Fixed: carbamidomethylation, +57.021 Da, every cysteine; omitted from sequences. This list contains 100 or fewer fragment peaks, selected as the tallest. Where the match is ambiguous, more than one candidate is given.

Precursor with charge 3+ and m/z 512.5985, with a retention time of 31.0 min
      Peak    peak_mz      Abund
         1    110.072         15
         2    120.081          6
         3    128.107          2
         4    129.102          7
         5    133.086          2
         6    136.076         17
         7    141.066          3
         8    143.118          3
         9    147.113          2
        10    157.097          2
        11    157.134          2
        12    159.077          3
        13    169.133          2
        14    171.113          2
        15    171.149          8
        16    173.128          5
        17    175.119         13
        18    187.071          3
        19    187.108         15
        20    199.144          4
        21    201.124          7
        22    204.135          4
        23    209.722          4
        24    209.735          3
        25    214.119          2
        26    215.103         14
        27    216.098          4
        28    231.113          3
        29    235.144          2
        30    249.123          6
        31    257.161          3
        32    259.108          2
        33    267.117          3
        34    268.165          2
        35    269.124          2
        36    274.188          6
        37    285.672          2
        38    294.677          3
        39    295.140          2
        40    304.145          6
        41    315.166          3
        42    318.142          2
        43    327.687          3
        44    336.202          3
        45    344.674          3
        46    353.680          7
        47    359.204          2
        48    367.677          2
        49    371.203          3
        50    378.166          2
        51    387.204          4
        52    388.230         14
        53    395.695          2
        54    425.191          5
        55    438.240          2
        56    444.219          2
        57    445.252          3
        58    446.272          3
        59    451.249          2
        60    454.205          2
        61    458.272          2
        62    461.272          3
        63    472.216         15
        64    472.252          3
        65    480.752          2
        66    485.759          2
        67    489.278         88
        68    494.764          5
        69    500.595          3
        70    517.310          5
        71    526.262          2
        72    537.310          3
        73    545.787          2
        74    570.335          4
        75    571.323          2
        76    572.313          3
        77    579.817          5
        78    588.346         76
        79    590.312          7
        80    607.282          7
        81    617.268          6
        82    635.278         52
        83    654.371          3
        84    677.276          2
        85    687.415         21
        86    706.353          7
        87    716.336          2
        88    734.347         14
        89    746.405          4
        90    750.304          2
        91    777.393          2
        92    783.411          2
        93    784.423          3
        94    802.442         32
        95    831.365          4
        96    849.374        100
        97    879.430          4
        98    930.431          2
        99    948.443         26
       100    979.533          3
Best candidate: ERGEYVDVVTNVR
Assignment confidence: 99%
Monoisotopic mass: 1534.7740 Da
Precursor error: -0.2 ppm
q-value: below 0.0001
Order not shown by the fragments: E1-E4
Matched peaks: 175.119 [y1] | 274.188 [y2] | 388.230 [y3] | 489.278 [y4] | 588.346 [y5] | 294.677 [y5++] | 687.415 [y6] | 802.442 [y7] | 472.216 [b4] | 635.278 [b5] | 318.142 [b5++] | 734.347 [b6] | 367.677 [b6++] | 849.374 [b7] | 425.191 [b7++] | 948.443 [b8] | 257.161 [y2-NH3] | 371.203 [y3-NH3] | 472.252 [y4-NH3] | 570.335 [y5-H2O] | 571.323 [y5-NH3] | 285.672 [y5-H2O++] | 269.124 [b2-NH3] | 454.205 [b4-H2O] | 617.268 [b5-H2O] | 716.336 [b6-H2O] | 831.365 [b7-H2O] | 930.431 [b8-H2O] | 444.219 [a4] | 607.282 [a5] | 706.353 [a6] | 159.077 [int. GE-CO] | 171.149 [int. VV-CO] | 173.128 [int. VT-CO] | 187.071 [int. GE] | 187.108 [int. VD-CO] | 199.144 [int. VV] | 201.124 [int. VT] | 214.119 [int. NV] | 215.103 [int. VD] | 216.098 [int. TN] | 315.166 [int. VTN] | 378.166 [int. YVD] | 136.076 [imm Y]

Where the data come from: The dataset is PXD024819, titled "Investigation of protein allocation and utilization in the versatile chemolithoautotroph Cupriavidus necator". The sample was taken from Cupriavidus necator H16. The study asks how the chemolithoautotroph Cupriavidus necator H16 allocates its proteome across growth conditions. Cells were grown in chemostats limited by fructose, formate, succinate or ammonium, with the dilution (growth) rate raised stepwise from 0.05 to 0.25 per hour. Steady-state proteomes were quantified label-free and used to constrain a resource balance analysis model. Experimental condition: strain: H16 (DSM 428); genome: GCA_000009285.2; material: whole cells; setting: chemostat steady state; medium: minimal medium, ammonium limitation (fructose carbon source); dilution rate: 0.25 per hour. Enzyme used for proteolysis: trypsin. Which instrument and fragmentation? Q Exactive HF and HCD.